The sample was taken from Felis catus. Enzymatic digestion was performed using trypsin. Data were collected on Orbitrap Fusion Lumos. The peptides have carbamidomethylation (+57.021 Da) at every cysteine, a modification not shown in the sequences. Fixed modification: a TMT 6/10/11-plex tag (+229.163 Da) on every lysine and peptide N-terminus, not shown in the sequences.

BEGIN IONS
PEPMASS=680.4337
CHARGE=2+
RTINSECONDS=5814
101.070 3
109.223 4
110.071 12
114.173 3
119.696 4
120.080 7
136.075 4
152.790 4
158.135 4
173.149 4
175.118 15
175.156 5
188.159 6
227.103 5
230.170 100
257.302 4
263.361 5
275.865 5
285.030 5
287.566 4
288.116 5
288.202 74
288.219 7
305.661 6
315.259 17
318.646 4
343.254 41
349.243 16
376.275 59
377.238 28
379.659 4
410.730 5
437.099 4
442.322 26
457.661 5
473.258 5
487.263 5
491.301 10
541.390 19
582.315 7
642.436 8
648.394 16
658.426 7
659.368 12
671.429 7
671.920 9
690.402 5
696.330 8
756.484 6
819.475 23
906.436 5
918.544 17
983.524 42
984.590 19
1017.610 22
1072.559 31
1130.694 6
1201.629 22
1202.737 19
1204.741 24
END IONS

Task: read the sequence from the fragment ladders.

The precursor has m/z 680.4337 and charge 2+, which gives a neutral mass of 1358.853 Da.

y series, read from the C-terminus, starting from water plus a proton (19.018):
y1 376.275: +357.257 = K(+229.16)
y2 491.301: +115.026 = D
y? 819.475: +328.174 = an unread stretch
y? 918.544: +99.069 = V
y? 1017.610: +99.066 = V
Gap from the last y ion to MH+: 342.25 = L/I with the terminal +229.16

Reading the b ions from the N-terminus, with a proton (1.007) as the start:
b1 343.254: +342.247 = L/I with the terminal +229.16
b2 442.322: +99.068 = V
b3 541.390: +99.068 = V
b4 642.436: +101.046 = T
b5 756.484: +114.048 = N
b7 984.590: +228.106 = possibly D + L/I, or E + V, or M + P (order not shown)
From the last b ion to the whole peptide (MH+, less water): 357.26 = K(+229.16)

Between the cleavages of b 756.484 and y 491.301, by the precursor mass: 113.08 = L/I

We match the spectrum to LVVTNLDK, calculated mass 1358.854 Da. Telling L from I takes more than these masses.

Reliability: 99%
Peak labels: y(1) at 376.275, y(2) at 491.301, y(5) at 819.475, y(6) at 918.544, y(7) at 1017.610, b(1) at 343.254, b(2) at 442.322, b(3) at 541.390, b(4) at 642.436, b(5) at 756.484, b(7) at 984.590, a(1) at 315.259, precursor-H2O++ at 671.429, precursor-NH3++ at 671.920, whole tag at 230.170